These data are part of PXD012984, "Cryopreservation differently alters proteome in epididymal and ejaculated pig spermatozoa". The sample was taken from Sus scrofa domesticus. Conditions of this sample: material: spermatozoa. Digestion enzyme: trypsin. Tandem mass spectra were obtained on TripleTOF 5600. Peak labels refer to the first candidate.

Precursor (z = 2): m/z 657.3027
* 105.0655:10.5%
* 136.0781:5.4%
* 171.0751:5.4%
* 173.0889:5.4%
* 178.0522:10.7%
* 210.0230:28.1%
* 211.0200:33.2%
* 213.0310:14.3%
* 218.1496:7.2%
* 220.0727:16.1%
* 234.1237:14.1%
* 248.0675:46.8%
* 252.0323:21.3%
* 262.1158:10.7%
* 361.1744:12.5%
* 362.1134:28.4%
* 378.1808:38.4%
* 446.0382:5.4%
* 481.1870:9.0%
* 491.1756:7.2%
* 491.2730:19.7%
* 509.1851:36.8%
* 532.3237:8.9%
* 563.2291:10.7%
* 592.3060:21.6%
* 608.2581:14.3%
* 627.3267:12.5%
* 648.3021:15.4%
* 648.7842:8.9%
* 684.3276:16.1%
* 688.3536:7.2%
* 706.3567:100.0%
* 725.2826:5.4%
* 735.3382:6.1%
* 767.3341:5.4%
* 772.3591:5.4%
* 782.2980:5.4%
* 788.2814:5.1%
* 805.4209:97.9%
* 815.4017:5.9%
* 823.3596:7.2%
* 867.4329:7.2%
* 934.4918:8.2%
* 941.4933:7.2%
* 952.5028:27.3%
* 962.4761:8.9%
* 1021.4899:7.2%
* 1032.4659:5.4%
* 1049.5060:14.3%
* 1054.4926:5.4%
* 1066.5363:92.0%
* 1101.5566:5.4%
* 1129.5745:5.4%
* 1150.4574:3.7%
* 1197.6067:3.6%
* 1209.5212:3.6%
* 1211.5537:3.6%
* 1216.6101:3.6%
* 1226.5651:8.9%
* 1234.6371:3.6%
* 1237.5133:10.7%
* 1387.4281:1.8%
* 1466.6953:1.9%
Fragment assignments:
218.1496	y2
220.0727	a2
248.0675	b2
362.1134	b3
378.1808	y3
481.1870	a4
491.1756	b4-H2O
491.2730	y4
509.1851	b4
592.3060	y5
608.2581	b5
648.3021	precursor-H2O++
648.7842	precursor-NH3++
688.3536	y6-H2O
706.3567	y6
805.4209	y7
934.4918	y8-H2O
952.5028	y8
1049.5060	y9-NH3
1066.5363	y9
1150.4574	b10-NH3
1209.5212	y10-NH3
1226.5651	y10
What it could be:
* SC[Carbamidomethyl]NFVNTLC[Carbamidomethyl]AK 99%
Chemical formula: C54H88N16O18S2
Mass error: +0.3 ppm
Share of listed intensity explained: 64%
Neutral mass: 1312.591 Da
Residues whose order the peaks leave open: A10-K11